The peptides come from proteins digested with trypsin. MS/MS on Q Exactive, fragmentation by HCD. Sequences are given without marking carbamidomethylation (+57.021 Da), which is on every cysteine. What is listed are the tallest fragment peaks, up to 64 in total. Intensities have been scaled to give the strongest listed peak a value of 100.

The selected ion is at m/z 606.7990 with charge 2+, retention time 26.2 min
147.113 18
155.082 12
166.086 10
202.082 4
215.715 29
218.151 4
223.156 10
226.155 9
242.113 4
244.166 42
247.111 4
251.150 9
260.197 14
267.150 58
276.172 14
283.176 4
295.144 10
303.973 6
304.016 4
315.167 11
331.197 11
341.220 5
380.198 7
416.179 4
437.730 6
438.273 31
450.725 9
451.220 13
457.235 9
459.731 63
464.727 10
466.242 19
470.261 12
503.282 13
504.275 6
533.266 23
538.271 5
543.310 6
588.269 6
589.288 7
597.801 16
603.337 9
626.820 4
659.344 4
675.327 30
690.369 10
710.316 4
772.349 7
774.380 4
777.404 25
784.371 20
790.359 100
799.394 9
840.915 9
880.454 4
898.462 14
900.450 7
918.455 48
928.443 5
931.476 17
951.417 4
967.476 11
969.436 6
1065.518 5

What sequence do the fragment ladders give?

Given a precursor m/z of 606.7990 and a charge of 2+, the neutral mass equals 1211.583 Da.

y ions: C-terminus first, starting mass water plus a proton (19.018):
y1 147.113: +128.095 = K
y2 244.166: +97.053 = P
y3 331.197: +87.031 = S
y5 503.282: +172.085 = a gap (could be A + T, in either order)
y7 675.327: +172.045 = a gap (could be D + G, in either order)
y8 790.359: +115.032 = tentatively D
y9 918.455: +128.096 = K
y10 1065.518: +147.063 = F
What remains between the final y ion and the whole peptide (MH+)? 147.07 = F

b ions in order from the N-terminus, measured from a proton (1.007):
b2 295.144: +294.137 = tentatively F + F
b4 538.271: +243.127 = a gap (could be D + K, or R + S, in either order)
b6 710.316: +172.045 = a gap (could be D + G, in either order)
b ion 969.436: +259.120 = a gap (could be K + M, in either order)
Subtract the last b ion from the whole peptide (MH+, less water): 225.14 = a gap (could be K + P, in either order)

The steps fix FFK[gap 115.032][gap 172.045][gap 172.085]SPK, where a mass stands for residues that they leave open.

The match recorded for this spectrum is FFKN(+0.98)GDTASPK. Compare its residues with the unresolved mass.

115.032 Da is N(+0.98), whose residues add up to 115.027.
172.045 Da is GD, whose residues add up to 172.048.
172.085 Da is TA, whose residues add up to 172.085.
Total: 1211.582 Da calculated, 1211.583 Da from the precursor.

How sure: 0.99
Annotation: 147.113 y1, 226.155 y2-H2O, 244.166 y2, 267.150 a2, 276.172 internal-FK, 295.144 b2, 331.197 y3, 416.179 internal-KN(+0.98)GD, 450.725 y9-H2O 2+, 451.220 y9-NH3 2+, 459.731 y9 2+, 503.282 y5, 533.266 y10 2+, 538.271 b4, 675.327 y7, 710.316 b6, 772.349 y8-H2O, 790.359 y8, 900.450 y9-H2O, 918.455 y9, 951.417 b9-H2O, 969.436 b9, 1065.518 y10